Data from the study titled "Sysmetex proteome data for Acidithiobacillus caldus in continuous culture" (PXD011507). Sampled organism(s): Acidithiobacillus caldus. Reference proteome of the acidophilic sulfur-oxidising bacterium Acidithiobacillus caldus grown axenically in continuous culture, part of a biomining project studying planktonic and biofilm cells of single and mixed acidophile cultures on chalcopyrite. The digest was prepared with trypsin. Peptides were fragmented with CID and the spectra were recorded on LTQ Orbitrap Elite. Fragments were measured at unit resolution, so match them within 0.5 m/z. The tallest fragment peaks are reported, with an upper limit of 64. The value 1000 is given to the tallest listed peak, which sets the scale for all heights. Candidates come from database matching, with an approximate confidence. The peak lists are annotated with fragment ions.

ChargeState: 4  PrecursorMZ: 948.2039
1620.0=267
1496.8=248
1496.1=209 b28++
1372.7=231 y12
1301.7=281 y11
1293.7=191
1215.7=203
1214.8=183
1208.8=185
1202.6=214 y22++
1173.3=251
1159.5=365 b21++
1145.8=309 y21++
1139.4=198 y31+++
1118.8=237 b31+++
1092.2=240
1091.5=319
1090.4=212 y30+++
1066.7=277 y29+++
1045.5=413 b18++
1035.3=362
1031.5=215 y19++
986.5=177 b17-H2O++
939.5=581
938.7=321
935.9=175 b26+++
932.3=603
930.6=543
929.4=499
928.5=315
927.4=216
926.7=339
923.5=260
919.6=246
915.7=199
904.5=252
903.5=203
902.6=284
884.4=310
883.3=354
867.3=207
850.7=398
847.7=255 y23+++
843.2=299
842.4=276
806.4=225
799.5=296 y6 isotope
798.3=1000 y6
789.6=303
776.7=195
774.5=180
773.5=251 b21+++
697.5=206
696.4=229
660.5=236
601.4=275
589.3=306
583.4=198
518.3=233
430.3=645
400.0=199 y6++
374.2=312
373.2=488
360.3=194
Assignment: LFLM(+15.99)AGDQKVEHLNDDFVGGN(+0.98)VASDDADPEHLFR at M+1 (about even); else LFLM(+15.99)AGDQKVEHLN(+0.98)DDFVGGNVASDDADPEHLFR at M+1 (less likely); else LFLM(+15.99)AGDQKVEHLNDDFVGGNVASDDADPEHLFR at M+2 (less likely)
The 1 Da shift has two readings: isotope or deamidation.
Neutral mass: 3788.786 Da (M+1 peak)